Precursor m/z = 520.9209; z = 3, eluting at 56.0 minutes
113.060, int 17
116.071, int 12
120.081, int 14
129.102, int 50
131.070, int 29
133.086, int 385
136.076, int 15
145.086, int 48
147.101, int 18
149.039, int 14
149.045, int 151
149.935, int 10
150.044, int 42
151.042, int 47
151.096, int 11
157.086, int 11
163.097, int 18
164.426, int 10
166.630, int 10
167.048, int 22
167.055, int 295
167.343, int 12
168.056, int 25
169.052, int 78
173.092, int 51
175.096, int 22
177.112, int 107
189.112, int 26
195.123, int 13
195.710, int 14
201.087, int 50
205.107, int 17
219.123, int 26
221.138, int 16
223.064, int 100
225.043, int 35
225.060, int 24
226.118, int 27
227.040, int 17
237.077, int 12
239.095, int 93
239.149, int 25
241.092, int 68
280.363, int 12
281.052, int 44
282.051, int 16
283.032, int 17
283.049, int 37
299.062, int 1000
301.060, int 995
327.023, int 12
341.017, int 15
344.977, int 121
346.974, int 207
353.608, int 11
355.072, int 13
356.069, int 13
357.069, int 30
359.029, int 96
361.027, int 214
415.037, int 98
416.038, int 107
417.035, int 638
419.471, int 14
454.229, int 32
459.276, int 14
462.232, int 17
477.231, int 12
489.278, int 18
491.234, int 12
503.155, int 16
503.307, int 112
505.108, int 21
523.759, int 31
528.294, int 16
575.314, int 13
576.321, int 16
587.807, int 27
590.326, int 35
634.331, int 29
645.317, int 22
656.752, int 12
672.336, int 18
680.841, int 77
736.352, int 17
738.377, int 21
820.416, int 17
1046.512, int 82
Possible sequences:
#1 AEADKPETETGKER | very likely
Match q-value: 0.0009
Precursor neutral mass: 1559.741 Da
Explained peaks: {"1046.51": "y9", "680.84": "y12(2+)", "173.09": "a2", "201.09": "b2", "590.33": "y5", "454.23": "y12(3+)", "523.76": "y9(2+)", "587.81": "y10(2+)", "645.32": "y11(2+)", "489.28": "y4", "736.35": "y13-H2O(2+)", "820.42": "y7"}

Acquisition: Sampled organism(s): Streptococcus pneumoniae. The sample: strain: CCUG 17113; material: intact cells (surface-shaved peptides); medium: Columbia agar with 5% horse blood; time: 18 h (stationary phase); extract: trypsin surface shaving; method: Orbitrap Fusion Lumos, DDA. The enzyme used for digestion was trypsin.